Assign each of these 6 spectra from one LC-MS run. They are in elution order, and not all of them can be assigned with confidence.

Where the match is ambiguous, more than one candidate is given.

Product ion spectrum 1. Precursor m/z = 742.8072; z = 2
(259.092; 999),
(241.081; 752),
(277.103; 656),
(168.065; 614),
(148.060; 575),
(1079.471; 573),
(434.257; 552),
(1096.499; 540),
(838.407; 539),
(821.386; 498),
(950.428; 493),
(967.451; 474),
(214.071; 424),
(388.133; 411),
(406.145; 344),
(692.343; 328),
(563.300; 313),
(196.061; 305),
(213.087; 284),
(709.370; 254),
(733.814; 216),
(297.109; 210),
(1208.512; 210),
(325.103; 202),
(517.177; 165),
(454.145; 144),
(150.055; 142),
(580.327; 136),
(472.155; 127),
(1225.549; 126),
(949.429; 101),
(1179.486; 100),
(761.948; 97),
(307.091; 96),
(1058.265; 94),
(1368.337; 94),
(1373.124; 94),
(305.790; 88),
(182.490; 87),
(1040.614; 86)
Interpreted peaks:
- y1, 148.060
- y2-H2O, 259.092
- y2, 277.103
- y3-H2O, 388.133
- y3, 406.145
- b1, 434.257
- y4-H2O, 517.177
- b2, 563.300
- b3, 692.343
- b4, 821.386
- b5, 950.428
- b6, 1079.471
- b7, 1208.512
Best candidate: (+304.21)-EEEEEEEEE - 99%

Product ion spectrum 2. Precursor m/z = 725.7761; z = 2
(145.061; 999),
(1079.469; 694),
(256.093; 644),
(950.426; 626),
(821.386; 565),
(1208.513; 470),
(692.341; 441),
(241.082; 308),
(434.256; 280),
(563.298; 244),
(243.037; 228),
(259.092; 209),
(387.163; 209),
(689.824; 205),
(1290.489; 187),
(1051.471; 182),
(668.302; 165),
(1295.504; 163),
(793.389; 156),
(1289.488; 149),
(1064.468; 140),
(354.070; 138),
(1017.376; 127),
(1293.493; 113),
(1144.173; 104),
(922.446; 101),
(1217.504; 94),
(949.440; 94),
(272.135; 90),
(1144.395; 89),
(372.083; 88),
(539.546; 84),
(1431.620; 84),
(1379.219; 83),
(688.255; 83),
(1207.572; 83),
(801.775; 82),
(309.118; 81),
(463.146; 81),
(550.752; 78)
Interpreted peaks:
- y2-H3PO4, 145.061
- int EE-H2O, 241.082
- y2, 243.037
- int EE, 259.092
- y3-H2O, 354.070
- y3, 372.083
- b1, 434.256
- b2, 563.298
- b3, 692.341
- a4, 793.389
- b4, 821.386
- b5, 950.426
- a6, 1051.471
- b6, 1079.469
- b7, 1208.513
Best candidate: (+304.21)-EEEEEEEGS(+79.97) - 99%

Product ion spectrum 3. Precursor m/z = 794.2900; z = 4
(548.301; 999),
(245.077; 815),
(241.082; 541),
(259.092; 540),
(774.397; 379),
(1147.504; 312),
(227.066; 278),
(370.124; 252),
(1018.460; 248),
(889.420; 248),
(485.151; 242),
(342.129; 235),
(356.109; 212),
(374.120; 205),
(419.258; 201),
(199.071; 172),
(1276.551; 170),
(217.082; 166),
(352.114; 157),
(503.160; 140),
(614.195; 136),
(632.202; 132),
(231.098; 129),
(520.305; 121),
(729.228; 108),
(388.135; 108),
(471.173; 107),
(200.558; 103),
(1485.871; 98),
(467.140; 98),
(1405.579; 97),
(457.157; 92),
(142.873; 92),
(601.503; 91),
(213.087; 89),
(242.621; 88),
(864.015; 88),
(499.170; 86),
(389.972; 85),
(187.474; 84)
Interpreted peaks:
- int EE-CO, 231.098
- int EE-H2O, 241.082
- y2-H2O, 245.077
- int EE, 259.092
- int PED, 342.129
- int EDE-H2O, 356.109
- int EEE-H2O, 370.124
- int EDE, 374.120
- int EEE, 388.135
- b1, 419.258
- int EPED, 471.173
- int EDEE, 503.160
- a2, 520.305
- b2, 548.301
- b4, 774.397
- b5, 889.420
- b6, 1018.460
- b7, 1147.504
- b8, 1276.551
- b9, 1405.579
Best candidate: (+304.21)-NEPEDEEEEEEEEDEDEEEEDED - 90%

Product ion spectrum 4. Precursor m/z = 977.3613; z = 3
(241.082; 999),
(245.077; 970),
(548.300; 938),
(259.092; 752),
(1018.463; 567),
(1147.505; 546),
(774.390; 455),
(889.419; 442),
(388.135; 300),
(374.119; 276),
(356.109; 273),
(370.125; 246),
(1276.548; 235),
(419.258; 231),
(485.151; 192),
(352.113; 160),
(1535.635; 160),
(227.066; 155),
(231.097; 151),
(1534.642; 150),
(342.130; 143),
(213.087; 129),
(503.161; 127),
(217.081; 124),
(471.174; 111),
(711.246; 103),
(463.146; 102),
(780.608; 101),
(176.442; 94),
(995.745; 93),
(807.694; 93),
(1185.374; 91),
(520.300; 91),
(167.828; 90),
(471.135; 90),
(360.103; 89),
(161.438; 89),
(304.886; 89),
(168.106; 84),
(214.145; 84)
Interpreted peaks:
- int EE-CO, 231.097
- int EE-H2O, 241.082
- y2-H2O, 245.077
- int EE, 259.092
- int PED, 342.130
- int DED, 360.103
- int EEE-H2O, 370.125
- y3-H2O, 374.119
- int EEE, 388.135
- b1, 419.258
- int EPED, 471.174
- y4-H2O, 503.161
- a2, 520.300
- b2, 548.300
- b4, 774.390
- b5, 889.419
- b6, 1018.463
- b7, 1147.505
- b8, 1276.548
- b10, 1534.642
- b10 M+1, 1535.635
Best candidate: (+304.21)-NEPEDEEEEEEEEDEDEEEED - 90%

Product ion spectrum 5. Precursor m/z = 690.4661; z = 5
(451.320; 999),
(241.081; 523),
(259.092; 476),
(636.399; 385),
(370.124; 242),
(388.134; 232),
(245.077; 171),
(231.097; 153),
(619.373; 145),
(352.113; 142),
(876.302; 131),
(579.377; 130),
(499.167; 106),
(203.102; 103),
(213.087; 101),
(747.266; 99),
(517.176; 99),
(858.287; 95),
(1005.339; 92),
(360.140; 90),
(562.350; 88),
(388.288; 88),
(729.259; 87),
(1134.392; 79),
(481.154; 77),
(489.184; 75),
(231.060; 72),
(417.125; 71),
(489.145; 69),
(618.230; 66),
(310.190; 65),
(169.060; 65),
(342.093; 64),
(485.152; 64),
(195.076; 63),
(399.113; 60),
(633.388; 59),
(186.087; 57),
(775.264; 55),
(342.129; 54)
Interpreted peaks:
- int GQ, 186.087
- a2, 203.102
- b2-H2O, 213.087
- int DD, 231.060
- b2, 231.097
- int EE-H2O, 241.081
- int ED, 245.077
- int EE, 259.092
- y3-NH3(2+), 310.190
- b3-H2O, 342.129
- b3, 360.140
- int EEE-H2O, 370.124
- int EEE, 388.134
- int EGDD, 417.125
- y1, 451.320
- int EEDD, 489.145
- b4, 489.184
- int EEEE, 517.176
- y2-NH3, 562.350
- y2, 579.377
- b5, 618.230
- y3-NH3, 619.373
- y3, 636.399
- b6-H2O, 729.259
- b6, 747.266
- b7, 876.302
- b9, 1134.392
Best candidate: TEEEEEEEEEEEEDDEEEEGDDEGQK(+304.21) - 90%

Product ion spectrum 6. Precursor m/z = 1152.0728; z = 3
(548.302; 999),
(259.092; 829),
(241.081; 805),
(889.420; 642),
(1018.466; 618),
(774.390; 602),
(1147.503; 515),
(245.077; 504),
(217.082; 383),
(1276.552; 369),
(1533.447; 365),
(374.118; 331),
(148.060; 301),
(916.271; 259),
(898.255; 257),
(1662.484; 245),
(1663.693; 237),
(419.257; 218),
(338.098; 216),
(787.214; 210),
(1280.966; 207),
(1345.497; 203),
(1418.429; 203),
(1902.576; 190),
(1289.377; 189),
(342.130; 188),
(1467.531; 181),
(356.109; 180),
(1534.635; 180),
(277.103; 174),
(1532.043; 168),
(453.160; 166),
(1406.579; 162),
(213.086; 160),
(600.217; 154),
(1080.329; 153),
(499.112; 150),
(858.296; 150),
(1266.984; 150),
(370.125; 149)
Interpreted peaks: none made
Best candidate: none found

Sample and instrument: Sample: Homo sapiens. Cleaved with trypsin. Instrument used: Orbitrap Ascend. Fragmentation used: HCD.